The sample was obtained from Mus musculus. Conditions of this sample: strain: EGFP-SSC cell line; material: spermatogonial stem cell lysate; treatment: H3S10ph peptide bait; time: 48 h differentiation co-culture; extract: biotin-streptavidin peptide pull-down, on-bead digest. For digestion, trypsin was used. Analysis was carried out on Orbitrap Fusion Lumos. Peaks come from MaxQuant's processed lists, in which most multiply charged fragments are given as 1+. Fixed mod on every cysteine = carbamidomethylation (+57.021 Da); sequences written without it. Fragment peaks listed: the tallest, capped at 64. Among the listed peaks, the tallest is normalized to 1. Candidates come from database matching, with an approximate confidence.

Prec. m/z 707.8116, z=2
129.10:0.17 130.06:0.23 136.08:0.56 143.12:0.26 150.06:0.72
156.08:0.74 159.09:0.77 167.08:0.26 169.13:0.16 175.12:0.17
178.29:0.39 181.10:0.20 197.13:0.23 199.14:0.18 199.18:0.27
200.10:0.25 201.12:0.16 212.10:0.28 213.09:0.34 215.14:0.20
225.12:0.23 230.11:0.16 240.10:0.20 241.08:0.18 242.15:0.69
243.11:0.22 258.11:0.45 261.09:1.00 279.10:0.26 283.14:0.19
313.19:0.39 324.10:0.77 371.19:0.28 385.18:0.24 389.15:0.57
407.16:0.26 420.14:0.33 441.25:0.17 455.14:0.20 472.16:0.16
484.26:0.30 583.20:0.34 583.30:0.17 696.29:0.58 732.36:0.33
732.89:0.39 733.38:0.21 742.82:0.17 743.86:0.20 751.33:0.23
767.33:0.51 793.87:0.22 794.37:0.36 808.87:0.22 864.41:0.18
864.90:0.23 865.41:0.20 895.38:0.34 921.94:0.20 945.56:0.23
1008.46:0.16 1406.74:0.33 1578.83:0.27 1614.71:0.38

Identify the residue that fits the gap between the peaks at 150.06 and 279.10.
The two peaks differ by 129.04; this matches glutamate (E), residue mass 129.04.

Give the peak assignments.
y1 +M at 150.06, y2 +E at 279.10, y3 +Q at 407.16, b2 +YC at 324.10, b3 +M at 455.14, b4 +Q at 583.20, b5 +L at 696.29, b6 +A at 767.33, b7 +Q at 895.38, b8 +I at 1008.46, y2-H2O at 261.09, y3-H2O at 389.15, int QLA at 313.19, int IQE at 371.19, int CMQ at 420.14, int QLAQ at 441.25, immonium Y at 136.08

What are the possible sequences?
YCMQLAQIQEM
Conf.: firm

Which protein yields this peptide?
Keratin, type I cytoskeletal 14 (Krt14, Q61781), residues 372 to 382; it is shared, with other genes numbering 1.